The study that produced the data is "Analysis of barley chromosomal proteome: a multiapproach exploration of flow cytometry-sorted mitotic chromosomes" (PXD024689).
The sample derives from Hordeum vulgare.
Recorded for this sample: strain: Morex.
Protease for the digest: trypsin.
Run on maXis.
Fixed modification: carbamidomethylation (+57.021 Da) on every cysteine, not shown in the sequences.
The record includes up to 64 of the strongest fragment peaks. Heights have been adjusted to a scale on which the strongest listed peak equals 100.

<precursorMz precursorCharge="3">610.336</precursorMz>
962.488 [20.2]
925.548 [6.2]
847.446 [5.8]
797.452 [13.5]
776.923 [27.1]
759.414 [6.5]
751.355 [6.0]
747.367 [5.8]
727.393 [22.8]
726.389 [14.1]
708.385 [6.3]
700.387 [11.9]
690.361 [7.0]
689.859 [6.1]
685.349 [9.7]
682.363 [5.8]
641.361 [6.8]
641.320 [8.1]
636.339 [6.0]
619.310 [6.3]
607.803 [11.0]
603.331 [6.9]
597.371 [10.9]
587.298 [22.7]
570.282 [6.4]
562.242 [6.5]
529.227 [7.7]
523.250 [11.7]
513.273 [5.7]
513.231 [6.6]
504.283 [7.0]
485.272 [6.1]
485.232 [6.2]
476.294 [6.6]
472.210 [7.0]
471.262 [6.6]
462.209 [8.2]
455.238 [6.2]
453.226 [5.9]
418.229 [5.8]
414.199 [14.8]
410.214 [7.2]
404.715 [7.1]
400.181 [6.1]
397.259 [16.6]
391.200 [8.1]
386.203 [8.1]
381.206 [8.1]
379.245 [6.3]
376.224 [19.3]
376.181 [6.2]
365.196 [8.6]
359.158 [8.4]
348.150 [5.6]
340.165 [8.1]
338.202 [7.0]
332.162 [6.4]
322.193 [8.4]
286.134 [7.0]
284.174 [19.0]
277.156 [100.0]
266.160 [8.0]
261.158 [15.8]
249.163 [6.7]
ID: LYVGAGEVDKAESILHK
Confidence: 0.99
Next best: none
PTMs: none
Share of listed intensity explained: 43%
Backbone bonds with an ion: 8 of 16
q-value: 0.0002
From protein: PROP1-like PPR domain-containing protein (LOC123443558, A0A8I6WRE0)
Residues: 495-511
Taxon: Hordeum vulgare
Precursor neutral mass: 1827.986 Da
Stretches of unproven order: L1-Y2, G4-A5, G6-D9, A11-E12, S13-I14, H16-K17
Ions assigned:
249.16: a2
266.16: y2-H2O
277.16: b2
284.17: y2
376.22: b3
379.25: y3-H2O
391.20: internal YVGA
397.26: y3
504.28: b5
597.37: y5
607.80: b12-H2O++
690.36: y13-NH3++
727.39: y14++
776.92: y15++
797.45: y7
925.55: y8